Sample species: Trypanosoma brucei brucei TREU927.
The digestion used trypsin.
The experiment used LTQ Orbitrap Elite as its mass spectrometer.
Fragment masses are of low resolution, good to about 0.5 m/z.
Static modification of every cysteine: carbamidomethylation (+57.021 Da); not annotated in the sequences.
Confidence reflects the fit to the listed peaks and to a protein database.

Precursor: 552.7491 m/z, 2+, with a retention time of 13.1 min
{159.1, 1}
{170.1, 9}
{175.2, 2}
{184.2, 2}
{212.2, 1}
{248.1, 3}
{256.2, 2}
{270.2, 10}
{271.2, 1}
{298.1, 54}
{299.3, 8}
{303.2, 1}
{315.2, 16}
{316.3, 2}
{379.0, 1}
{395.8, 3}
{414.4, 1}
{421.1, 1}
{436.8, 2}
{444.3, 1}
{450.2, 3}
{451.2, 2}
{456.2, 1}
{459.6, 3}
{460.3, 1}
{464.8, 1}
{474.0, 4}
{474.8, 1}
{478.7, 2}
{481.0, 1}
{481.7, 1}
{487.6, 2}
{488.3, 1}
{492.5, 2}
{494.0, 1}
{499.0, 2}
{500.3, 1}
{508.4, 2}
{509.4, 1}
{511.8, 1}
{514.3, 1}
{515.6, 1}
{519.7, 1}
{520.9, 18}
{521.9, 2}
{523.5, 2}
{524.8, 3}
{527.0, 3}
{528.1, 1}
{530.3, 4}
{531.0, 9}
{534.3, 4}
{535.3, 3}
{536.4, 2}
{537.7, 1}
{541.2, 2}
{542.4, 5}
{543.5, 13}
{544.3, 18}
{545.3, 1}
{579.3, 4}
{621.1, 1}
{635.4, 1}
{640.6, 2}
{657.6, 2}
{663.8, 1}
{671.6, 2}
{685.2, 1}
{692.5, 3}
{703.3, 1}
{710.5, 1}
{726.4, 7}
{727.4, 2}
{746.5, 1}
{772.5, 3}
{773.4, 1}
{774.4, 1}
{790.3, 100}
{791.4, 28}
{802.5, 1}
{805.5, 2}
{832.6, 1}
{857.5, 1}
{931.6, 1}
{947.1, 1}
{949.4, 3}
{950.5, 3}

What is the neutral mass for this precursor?
Using (m/z − 1.00728) × 2, the mass is 1103.484 Da.

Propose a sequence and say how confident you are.
WKPNEFM[Oxidation]H
Probability correct: 99%

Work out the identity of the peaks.
298.1: b2-NH3, 315.2: b2, 395.8: y6 2+, 450.2: y3, 459.6: y7 2+, 543.5: parent-H2O 2+, 579.3: y4, 772.5: y6-H2O, 773.4: y6-H2O isotope, 790.3: y6, 791.4: y6 isotope, 949.4: b7

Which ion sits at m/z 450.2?
m/z 450.2 = y3; the last 3 residues (FMH), charge 1+.

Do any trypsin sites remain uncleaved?
No, none.